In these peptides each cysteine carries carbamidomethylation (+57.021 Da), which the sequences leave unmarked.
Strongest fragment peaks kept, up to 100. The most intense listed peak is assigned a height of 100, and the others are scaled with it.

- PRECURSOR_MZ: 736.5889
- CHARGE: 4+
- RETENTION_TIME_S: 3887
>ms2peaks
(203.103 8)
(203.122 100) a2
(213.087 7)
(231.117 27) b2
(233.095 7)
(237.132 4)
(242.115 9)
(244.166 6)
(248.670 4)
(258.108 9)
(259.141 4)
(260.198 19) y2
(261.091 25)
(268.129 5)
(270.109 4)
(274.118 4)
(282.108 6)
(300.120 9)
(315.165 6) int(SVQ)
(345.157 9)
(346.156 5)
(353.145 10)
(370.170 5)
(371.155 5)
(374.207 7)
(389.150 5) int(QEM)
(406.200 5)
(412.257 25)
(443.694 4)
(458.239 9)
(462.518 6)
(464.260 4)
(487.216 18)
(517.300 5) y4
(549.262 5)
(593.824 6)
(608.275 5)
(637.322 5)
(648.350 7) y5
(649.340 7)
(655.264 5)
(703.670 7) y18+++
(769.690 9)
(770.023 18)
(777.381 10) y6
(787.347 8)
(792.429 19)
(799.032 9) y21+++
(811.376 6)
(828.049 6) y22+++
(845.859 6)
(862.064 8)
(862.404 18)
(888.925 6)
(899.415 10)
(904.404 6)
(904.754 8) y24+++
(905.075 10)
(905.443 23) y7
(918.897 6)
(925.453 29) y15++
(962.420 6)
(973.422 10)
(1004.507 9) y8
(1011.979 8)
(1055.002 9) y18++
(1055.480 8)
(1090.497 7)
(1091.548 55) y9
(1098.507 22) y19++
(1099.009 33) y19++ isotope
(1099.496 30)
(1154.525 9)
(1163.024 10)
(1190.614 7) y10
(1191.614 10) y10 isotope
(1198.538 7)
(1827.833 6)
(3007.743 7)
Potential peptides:
1. VMETSAQSSGDHQEQHVSVQEMQELK isolated at M+1: fair

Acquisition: The sample derives from Homo sapiens. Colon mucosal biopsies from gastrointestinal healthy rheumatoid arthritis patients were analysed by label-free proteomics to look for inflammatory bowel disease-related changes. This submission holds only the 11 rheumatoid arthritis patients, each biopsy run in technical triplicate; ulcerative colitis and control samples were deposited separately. Sample details: material: colon mucosa biopsy; clinical group: rheumatoid arthritis, gastrointestinal healthy; method: label-free LC-MS/MS, Q Exactive Plus, positive DDA. Protein digestion was performed with trypsin. The peptide ions were fragmented by HCD.